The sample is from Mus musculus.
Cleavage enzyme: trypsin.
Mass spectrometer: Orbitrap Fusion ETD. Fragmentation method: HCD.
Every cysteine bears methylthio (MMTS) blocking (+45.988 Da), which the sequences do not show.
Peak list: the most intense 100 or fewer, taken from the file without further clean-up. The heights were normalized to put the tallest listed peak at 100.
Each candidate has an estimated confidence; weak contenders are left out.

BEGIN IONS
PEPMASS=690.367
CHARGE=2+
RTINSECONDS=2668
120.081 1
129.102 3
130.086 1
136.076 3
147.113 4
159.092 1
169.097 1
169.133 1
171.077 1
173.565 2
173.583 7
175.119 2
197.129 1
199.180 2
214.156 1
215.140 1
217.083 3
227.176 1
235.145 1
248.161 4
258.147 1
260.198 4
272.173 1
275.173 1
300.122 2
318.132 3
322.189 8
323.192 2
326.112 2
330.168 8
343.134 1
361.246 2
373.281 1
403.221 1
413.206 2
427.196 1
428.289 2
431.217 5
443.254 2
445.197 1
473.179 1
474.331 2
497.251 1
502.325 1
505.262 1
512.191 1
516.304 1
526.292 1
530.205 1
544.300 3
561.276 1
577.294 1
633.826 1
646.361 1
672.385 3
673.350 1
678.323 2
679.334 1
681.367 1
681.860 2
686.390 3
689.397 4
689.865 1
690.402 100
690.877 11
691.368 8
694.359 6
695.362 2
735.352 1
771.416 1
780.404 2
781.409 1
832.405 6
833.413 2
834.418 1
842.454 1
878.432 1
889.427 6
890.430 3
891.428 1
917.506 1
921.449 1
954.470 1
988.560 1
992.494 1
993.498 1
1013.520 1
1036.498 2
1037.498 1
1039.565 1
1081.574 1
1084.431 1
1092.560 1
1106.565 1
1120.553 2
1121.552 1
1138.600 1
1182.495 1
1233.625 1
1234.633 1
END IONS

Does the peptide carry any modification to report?
Nope.

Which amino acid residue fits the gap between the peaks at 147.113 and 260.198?
The spacing of 113.085 matches leucine or isoleucine (L/I), whose residue mass is 113.084.

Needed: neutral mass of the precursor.
1378.719 Da, found by subtracting 1.00728 from the m/z and multiplying the difference by 2.

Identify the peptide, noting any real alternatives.
IPRPDDPSNQIK, probability 0.99

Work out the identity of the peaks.
ion	m/z
y1 +K	147.11
y2 +I	260.20
y6	686.39
y11++	633.83
b6	694.36
b8 +PS	878.43
b9 +N	992.49
b10 +Q	1120.55
b11 +I	1233.63
y1-H2O	129.10
y1-NH3	130.09
b8-NH3++	431.22
prec-H2O++	681.37
prec-NH3++	681.86
int DPS	300.12
int PSNQ	427.20
int PRPDDP	678.32
b6 isotope	695.36
b9 isotope	993.50
b10 isotope	1121.55
b11 isotope	1234.63

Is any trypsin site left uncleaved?
There are none.

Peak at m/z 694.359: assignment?
At m/z 694.359 the ion is b6, which denotes the first 6 residues (IPRPDD), charge 1+.

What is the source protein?
Vigilin (Hdlbp, Q8VDJ3), residues 186 to 197.

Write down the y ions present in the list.
y1, y2, y6 and y11.